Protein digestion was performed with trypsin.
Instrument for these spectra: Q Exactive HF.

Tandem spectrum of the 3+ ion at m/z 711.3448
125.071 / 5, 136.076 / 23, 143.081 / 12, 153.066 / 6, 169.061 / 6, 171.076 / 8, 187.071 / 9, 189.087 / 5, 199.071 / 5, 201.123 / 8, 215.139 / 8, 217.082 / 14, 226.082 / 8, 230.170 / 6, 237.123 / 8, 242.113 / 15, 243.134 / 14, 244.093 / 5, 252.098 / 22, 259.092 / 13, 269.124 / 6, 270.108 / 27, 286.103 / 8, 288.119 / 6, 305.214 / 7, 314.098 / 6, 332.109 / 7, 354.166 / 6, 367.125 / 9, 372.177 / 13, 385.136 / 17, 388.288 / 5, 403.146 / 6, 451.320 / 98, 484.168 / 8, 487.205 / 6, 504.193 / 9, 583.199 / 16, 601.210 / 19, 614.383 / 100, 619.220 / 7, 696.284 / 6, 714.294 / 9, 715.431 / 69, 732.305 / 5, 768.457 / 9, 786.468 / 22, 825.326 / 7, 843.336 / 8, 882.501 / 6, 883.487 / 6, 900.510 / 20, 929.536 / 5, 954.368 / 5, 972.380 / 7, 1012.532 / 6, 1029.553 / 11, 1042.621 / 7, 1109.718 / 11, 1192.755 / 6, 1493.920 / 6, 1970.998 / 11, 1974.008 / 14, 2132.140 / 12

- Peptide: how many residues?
  It has 16 residues.

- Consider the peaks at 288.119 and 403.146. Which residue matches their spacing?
  They sit 115.027 apart, and that matches aspartate (D) (residue mass 115.027).

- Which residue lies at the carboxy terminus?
  That is lysine (K).

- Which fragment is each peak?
  imm(Y) at 136.08 | b2-H2O at 169.06 | int. ST-H2O at 171.08 | b2 at 187.07 | int. ST at 189.09 | int. TD-H2O at 199.07 | int. IE-CO at 215.14 | int. TD at 217.08 | int. EN-H2O at 226.08 | int. IE at 243.13 | int. EN at 244.09 | int. EE at 259.09 | b3-H2O at 270.11 | b3 at 288.12 | whole tag at 305.21 | int. DTD-H2O at 314.10 | int. DTD at 332.11 | int. IEE-H2O at 354.17 | int. IEE at 372.18 | b4-H2O at 385.14 | b4 at 403.15 | y1 at 451.32 | int. DIEE at 487.21 | b5 at 504.19 | b6-H2O at 601.21 | y2 at 614.38 | b6 at 619.22 | b7-H2O at 714.29 | y3 at 715.43 | b7 at 732.31 | y4-H2O at 768.46 | y4 at 786.47 | b8-H2O at 843.34 | y5-H2O at 882.50 | y5-NH3 at 883.49 | y5 at 900.51 | b9-H2O at 972.38 | y6-NH3 at 1012.53 | y6 at 1029.55

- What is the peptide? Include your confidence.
  1. [Acetyl]-GSTDTDIEELENATYK[TMTpro] (prob. 99%)

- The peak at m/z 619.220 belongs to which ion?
  m/z 619.220 corresponds to b6, i.e. the first 6 residues (GSTDTD), charge 1+.

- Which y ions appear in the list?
  y1, y2, y3, y4, y5 and y6.